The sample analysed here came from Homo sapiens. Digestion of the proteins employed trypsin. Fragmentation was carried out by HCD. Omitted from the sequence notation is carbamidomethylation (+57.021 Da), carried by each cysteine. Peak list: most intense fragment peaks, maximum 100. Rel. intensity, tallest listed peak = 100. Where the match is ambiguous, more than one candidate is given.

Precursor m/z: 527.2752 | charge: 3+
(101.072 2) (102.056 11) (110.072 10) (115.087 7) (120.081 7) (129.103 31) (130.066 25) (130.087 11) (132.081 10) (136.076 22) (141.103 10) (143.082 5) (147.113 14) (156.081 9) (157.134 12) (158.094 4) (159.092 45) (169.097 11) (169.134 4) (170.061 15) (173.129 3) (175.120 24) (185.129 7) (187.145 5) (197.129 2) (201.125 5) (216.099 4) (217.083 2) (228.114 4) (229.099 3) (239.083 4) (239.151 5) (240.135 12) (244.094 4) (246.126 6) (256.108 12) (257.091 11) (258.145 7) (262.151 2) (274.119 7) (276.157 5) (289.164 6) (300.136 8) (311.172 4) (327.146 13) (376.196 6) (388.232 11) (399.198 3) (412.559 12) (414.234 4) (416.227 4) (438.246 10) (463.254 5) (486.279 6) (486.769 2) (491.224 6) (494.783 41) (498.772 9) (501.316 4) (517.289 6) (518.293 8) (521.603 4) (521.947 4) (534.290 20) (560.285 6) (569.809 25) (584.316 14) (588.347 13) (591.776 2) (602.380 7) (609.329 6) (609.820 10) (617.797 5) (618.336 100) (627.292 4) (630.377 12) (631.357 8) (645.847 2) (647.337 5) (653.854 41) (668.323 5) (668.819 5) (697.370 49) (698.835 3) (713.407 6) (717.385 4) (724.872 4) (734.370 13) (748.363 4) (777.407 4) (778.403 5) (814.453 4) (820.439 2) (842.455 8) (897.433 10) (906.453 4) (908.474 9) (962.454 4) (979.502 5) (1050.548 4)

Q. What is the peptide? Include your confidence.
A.
* WSAPAAAGQRPAPGSR (99%)

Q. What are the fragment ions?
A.
- y1, 175.120
- y2, 262.151
- y4, 416.227
- y6, 584.316
- y9²⁺, 463.254
- y10²⁺, 498.772
- y11²⁺, 534.290
- y12²⁺, 569.809
- y13²⁺, 618.336
- y13³⁺, 412.559
- y14²⁺, 653.854
- y15²⁺, 697.370
- b2, 274.119
- y1-NH3, 158.094
- y4-NH3, 399.198
- y9-NH3, 908.474
- y10-NH3, 979.502
- y11-NH3, 1050.548
- y13-H2O²⁺, 609.329
- y13-NH3²⁺, 609.820
- b2-H2O, 256.108
- b3-H2O, 327.146
- a2, 246.126
- p-NH3³⁺, 521.603
- int. AA-CO, 115.087
- int. AP-CO, 141.103
- int. AA, 143.082
- int. AP, 169.097
- int. APA, 240.135
- int. APAA, 311.172
- Q immonium, 101.072
- W immonium, 159.092